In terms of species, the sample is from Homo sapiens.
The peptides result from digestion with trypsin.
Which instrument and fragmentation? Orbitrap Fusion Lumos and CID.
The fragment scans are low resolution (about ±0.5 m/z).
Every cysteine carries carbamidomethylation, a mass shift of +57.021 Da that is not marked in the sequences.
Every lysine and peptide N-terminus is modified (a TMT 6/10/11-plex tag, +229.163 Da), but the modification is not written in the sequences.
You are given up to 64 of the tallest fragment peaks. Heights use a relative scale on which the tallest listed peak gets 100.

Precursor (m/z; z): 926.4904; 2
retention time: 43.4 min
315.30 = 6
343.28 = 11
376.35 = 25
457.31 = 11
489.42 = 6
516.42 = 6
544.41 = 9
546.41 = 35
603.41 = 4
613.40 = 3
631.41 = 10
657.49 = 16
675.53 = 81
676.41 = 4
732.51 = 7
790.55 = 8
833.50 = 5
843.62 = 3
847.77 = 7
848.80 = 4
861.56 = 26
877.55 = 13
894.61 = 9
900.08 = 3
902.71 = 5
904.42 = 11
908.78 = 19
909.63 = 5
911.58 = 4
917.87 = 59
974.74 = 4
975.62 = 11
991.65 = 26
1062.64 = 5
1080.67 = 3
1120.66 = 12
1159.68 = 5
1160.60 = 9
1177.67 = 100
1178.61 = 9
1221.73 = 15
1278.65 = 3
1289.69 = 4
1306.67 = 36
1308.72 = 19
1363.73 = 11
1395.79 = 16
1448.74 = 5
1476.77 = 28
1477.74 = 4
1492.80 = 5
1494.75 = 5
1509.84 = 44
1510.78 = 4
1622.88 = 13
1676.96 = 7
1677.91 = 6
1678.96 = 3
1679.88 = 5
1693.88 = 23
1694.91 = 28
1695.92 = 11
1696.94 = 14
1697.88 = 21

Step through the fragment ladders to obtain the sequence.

Charge 2+ and m/z 926.4904 put the neutral mass of the precursor at 1850.966 Da.

The y ions, taken from the C-terminus, build up from water plus a proton (19.018):
y1 376.35: +357.33 = K(+229.16)
y2 489.42: +113.07 = L/I
y3 546.41: +56.99 = G
y4 675.53: +129.12 = E
y5 790.55: +115.02 = D
y6 877.55: +87.00 = S
y7 991.65: +114.10 = N
y8 1120.66: +129.01 = E
y9 1221.73: +101.07 = T
y10 1308.72: +86.99 = S
y11 1395.79: +87.07 = S
y12 1509.84: +114.05 = N
Going from the last y ion to the whole peptide (MH+): 342.13 = L/I with the terminal +229.16

Take a proton (1.007) as the start and read the b series from the N-terminus:
b1 343.28: +342.27 = L/I with the terminal +229.16
b2 457.31: +114.03 = N
b3 544.41: +87.10 = S
b4 631.41: +87.00 = S
b5 732.51: +101.10 = T
b6 861.56: +129.05 = E
b7 975.62: +114.06 = N
b8 1062.64: +87.02 = S
b9 1177.67: +115.03 = D
b10 1306.67: +129.00 = E
b11 1363.73: +57.06 = G
b12 1476.77: +113.04 = L/I
MH+ - H2O - last b ion: 357.19 = K(+229.16)

The assignment is INSSTENSDEGLK, and calculation gives its mass as 1850.963 Da. The ladders do not distinguish L from I.

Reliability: 99%
Ion assignments:
m/z 315.30: a1
m/z 343.28: b1
m/z 376.35: y1
m/z 457.31: b2
m/z 489.42: y2
m/z 516.42: a3
m/z 544.41: b3
m/z 546.41: y3
m/z 603.41: a4
m/z 613.40: b4-H2O
m/z 631.41: b4
m/z 657.49: y4-H2O
m/z 675.53: y4
m/z 676.41: y4 M+1
m/z 732.51: b5
m/z 790.55: y5
m/z 833.50: a6
m/z 843.62: b6-H2O
m/z 861.56: b6
m/z 877.55: y6
m/z 917.87: precursor-H2O^2
m/z 974.74: y7-NH3
m/z 975.62: b7
m/z 991.65: y7
m/z 1062.64: b8
m/z 1120.66: y8
m/z 1159.68: b9-H2O
m/z 1160.60: b9-NH3
m/z 1177.67: b9
m/z 1178.61: b9 M+1
m/z 1221.73: y9
m/z 1278.65: a10
m/z 1289.69: b10-NH3
m/z 1306.67: b10
m/z 1308.72: y10
m/z 1363.73: b11
m/z 1395.79: y11
m/z 1448.74: a12
m/z 1476.77: b12
m/z 1477.74: b12 M+1
m/z 1492.80: y12-NH3
m/z 1509.84: y12
m/z 1510.78: y12 M+1